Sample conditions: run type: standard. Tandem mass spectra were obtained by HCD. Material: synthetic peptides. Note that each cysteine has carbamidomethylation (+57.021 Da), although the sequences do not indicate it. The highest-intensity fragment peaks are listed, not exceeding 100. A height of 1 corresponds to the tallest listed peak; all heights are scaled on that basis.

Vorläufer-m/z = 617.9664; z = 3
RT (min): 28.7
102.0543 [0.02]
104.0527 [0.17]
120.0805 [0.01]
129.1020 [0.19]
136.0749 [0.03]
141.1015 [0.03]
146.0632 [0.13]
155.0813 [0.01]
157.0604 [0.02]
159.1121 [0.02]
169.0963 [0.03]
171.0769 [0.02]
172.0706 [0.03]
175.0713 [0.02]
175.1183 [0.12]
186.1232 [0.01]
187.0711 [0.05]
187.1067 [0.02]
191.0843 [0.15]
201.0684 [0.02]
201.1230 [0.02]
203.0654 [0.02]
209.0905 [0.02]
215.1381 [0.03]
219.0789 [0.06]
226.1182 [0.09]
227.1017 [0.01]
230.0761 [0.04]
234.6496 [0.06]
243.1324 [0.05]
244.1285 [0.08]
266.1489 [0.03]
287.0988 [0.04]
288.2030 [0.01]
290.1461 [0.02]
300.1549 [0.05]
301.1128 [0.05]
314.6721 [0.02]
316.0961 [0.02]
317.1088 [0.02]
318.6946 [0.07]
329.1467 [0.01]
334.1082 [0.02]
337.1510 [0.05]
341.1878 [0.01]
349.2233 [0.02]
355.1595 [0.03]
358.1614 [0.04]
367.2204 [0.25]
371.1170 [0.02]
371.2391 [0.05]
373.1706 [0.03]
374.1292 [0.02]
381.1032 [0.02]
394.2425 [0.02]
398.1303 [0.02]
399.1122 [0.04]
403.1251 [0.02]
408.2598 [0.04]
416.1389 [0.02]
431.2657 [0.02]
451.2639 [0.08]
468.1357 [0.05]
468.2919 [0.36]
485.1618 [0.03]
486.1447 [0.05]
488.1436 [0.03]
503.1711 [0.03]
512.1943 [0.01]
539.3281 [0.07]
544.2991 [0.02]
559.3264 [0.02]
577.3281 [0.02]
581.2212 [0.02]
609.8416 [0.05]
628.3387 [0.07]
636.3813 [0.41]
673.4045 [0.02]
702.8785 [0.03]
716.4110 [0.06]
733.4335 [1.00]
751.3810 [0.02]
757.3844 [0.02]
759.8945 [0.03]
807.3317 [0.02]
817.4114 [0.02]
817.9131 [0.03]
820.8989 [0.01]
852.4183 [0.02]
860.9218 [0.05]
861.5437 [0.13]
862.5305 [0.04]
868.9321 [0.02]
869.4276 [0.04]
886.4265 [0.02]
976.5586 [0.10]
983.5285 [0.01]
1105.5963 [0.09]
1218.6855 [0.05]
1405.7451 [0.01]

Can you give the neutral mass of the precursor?
Take the m/z, subtract 1.00728, multiply what remains by 3, and you get 1850.877 Da.

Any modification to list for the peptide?
No, there is none to report.

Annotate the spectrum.
175.12 = y1; 371.24 = y3; 186.12 = y3^2; 468.29 = y4; 234.65 = y4^2; 539.33 = y5; 636.38 = y6; 318.69 = y6^2; 733.43 = y7; 367.22 = y7^2; 431.27 = y8^2; 976.56 = y9; 1105.60 = y10; 1218.69 = y11; 609.84 = y11^2; 702.88 = y13^2; 759.89 = y14^2; 817.41 = y15^2; 860.92 = y16^2; 219.08 = b2; 334.11 = b3; 451.26 = y4-NH3; 716.41 = y7-NH3; 544.30 = y10-H2O^2; 751.38 = y14-NH3^2; 852.42 = y16-NH3^2; 201.07 = b2-H2O; 316.10 = b3-H2O; 488.14 = b5-NH3; 191.08 = a2; 141.10 = int PA-CO; 169.10 = int PA; 172.07 = int NG; 175.07 = int SD-CO; 187.07 = int GE; 203.07 = int SD; 215.14 = int EL-CO; 230.08 = int DN; 243.13 = int EL; 244.13 = int DK; 266.15 = int PPA; 287.10 = int DNG; 300.15 = int GEL; 301.11 = int NGE; 317.11 = int SDN; 355.16 = int EDK-H2O; 358.16 = int LED; 373.17 = int EDK; 374.13 = int SDNG; 394.24 = int KPPA; 416.14 = int DNGE; 559.33 = int PPAPPV; 102.05 = immonium E; 104.05 = immonium M; 817.91 = y15^2 isotope

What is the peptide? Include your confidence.
MSDNGELEDKPPAPPVR [firm]

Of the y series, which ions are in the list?
y1, y3, y4, y5, y6, y7, y8, y9, y10, y11, y13, y14, y15 and y16.

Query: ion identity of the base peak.
m/z 733.4335 is identified as y7, representing the last 7 residues (PPAPPVR), charge 1+.

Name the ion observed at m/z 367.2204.
m/z 367.2204 is due to y7^2, that is, the last 7 residues (PPAPPVR), charge 2+.

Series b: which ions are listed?
b2 and b3.